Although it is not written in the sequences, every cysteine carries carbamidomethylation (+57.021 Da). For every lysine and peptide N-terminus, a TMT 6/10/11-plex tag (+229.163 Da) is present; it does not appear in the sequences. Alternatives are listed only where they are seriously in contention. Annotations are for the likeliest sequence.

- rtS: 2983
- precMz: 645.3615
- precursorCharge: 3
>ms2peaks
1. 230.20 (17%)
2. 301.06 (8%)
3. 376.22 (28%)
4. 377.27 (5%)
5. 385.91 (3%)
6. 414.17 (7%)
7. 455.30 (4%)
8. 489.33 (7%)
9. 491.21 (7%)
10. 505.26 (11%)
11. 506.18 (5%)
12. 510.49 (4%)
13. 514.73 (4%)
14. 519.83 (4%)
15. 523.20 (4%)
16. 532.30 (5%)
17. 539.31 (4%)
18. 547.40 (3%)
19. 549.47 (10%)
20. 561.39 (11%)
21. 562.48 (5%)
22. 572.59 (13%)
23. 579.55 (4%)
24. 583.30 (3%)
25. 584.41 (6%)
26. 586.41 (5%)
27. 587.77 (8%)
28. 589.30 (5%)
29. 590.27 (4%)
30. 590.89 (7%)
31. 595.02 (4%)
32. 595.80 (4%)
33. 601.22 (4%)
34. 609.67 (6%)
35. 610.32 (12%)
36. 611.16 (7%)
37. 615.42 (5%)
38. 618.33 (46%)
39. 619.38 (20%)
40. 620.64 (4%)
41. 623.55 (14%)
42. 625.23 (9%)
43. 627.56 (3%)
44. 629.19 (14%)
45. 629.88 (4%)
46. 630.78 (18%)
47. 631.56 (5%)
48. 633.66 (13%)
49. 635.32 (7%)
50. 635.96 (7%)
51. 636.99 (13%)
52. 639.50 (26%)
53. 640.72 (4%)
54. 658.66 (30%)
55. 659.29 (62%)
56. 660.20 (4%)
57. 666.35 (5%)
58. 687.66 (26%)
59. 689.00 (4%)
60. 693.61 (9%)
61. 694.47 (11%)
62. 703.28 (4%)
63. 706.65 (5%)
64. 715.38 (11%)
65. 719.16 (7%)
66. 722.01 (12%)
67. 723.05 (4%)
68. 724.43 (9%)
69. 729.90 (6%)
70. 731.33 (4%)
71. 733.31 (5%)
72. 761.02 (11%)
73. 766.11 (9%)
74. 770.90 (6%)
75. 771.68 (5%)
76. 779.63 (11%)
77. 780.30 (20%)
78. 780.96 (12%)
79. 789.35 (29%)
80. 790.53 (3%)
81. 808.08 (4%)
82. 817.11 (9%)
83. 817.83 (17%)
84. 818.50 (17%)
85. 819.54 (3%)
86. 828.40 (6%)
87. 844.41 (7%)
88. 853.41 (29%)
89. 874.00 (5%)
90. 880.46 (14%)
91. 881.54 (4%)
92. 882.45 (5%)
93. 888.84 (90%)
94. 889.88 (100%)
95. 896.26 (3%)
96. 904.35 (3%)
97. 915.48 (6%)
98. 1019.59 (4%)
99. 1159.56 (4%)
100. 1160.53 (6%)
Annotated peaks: none made
Putative IDs: no peptide assigned
Precursor neutral mass: 1933.063 Da

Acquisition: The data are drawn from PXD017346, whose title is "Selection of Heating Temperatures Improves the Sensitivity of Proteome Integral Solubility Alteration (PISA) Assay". The sample derives from Homo sapiens. Sample details: material: cell line lysate. Proteins were digested with trypsin. Spectra from Orbitrap Fusion, fragmentation method CID. Fragments were measured at unit resolution, so match them within 0.5 m/z.